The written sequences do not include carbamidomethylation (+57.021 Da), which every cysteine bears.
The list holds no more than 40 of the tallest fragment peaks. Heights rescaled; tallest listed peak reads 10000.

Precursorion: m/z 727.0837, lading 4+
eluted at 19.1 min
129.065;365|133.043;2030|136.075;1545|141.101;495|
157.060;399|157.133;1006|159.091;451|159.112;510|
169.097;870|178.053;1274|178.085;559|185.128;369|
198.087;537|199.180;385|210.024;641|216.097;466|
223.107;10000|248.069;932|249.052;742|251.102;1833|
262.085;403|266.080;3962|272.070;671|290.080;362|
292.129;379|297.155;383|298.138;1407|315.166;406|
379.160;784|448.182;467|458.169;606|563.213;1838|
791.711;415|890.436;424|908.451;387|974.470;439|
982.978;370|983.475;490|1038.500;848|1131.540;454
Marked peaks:
y2 +CS 266.080
y5 +PAE 563.213
b2 +SY 251.102
b3 +Q 379.160
y2-H2O 248.069
b4-H2O 448.182
a2 223.107
int AP-CO 141.101
int LA-CO 157.133
int AP 169.097
int LA 185.128
int QS-H2O 198.087
int QS 216.097
int TC 262.085
int EC-H2O 272.070
int EC 290.080
int YQ 292.129
int QSV-H2O 297.155
int PAE 298.138
int QSV 315.166
int PAEC 458.169
Imm-C(cam) 133.043
Imm-Y 136.075
Putative IDs: {"SYQSVTCQVTHEGHTVEKSLAPAECS": "60%"}

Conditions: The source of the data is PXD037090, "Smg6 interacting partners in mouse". Origin (species): Mus musculus. Experimental condition: material: testis lysate; treatment: immunoprecipitation with anti-SMG6. Enzyme used for proteolysis: trypsin. The mass spectrometer used was LTQ Orbitrap Elite, with HCD as the fragmentation method.